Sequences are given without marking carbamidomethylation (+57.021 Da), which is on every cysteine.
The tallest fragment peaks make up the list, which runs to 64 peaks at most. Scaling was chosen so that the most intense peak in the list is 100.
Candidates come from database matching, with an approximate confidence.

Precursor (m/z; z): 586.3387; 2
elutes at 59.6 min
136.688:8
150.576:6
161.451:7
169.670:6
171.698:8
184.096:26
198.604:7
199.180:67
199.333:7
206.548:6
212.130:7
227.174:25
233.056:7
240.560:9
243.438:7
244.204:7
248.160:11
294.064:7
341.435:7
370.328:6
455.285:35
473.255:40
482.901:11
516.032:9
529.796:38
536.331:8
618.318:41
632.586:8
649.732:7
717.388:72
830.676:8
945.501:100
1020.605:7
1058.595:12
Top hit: LIK[Succinyl]VNQQTK
ID confidence: confident
PTMs: succinylation on K3
Theoretical neutral mass: 1170.6608 Da
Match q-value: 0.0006
Source protein: Inner membrane mitoribosome receptor MBA1, mitochondrial (MBA1, P38300)
Residues: 204-212
Peak labels: a2 = 199.18 | b2 = 227.17 | y2 = 248.16 | b3 = 455.29 | y7++ = 473.26 | y8++ = 529.80 | y5 = 618.32 | y6 = 717.39 | y7 = 945.50 | y8 = 1058.60

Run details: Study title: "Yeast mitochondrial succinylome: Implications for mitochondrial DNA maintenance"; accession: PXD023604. Sample origin: Saccharomyces cerevisiae. The study maps lysine succinylation of proteins in purified mitochondria of Saccharomyces cerevisiae. Mitoplasts from wild type and an LSC1 deletion strain (succinyl-CoA ligase subunit) were analysed in biological triplicates, with anti-succinyllysine enrichment and a protein background aliquot. Recorded for this sample: material: mitochondria (mitoplasts); genotype: wild type; extract: anti-succinyllysine enrichment. For digestion, trypsin was used. Mass spectrometer LTQ Orbitrap Elite, fragmentation HCD.